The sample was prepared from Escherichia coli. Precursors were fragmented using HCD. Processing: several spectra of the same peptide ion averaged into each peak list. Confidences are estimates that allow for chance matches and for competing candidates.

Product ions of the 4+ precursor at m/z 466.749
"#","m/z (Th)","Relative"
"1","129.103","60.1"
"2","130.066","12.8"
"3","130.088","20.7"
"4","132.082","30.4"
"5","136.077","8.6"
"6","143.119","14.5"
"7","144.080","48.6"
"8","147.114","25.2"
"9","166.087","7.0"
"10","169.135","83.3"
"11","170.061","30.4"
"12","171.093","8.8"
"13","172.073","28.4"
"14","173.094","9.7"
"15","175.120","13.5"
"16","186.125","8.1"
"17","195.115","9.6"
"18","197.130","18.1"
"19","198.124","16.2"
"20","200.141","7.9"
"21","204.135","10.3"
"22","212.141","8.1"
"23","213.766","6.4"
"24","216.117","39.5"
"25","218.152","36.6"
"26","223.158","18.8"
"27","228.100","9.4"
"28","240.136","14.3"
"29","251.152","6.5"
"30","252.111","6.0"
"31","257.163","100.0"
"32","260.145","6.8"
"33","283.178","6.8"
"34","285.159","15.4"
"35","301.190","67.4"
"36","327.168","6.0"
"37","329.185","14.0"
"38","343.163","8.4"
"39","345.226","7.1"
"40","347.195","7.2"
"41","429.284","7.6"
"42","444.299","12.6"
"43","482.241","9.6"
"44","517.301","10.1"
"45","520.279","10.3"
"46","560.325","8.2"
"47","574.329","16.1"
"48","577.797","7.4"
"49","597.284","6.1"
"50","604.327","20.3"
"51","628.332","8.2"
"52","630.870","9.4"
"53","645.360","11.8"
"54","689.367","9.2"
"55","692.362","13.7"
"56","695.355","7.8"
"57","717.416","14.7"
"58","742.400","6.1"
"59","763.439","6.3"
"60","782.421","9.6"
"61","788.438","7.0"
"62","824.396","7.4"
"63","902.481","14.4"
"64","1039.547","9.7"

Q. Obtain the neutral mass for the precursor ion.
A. 1862.967 Da = 4 × (m/z − 1.00728).

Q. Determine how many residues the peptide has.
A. Its length is 17 residues.

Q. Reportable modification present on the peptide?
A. Yes. To be listed: carbamidomethylation on the N-terminus.

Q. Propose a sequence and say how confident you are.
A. (cam)-NIPVGSTVHNVEMKPGK
ID confidence: confident
Runners-up: none close

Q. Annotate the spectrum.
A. 257.163 = a2 | 301.190 = y3 | 129.103 = y1-H2O | 144.080 = a1 | 172.073 = b1 | 147.114 = y1 | 130.088 = y1-NH3 | 285.159 = b2 | 902.481 = y8 | 692.362 = y13^2 | 204.135 = y2 | 520.279 = y9^2 | 1039.547 = y9 | 782.421 = b14^2 | 689.367 = y6 | 343.163 = internal NVE | 560.325 = y5 | 186.125 = y2-H2O | 429.284 = y4 | 788.438 = y7 | 283.178 = y3-H2O

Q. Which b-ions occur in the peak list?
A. b1, b2 and b14.

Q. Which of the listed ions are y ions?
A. y1, y2, y3, y4, y5, y6, y7, y8, y9 and y13.

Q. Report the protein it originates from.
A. Large ribosomal subunit protein uL2 (rplB, P60422), residues 134 to 150.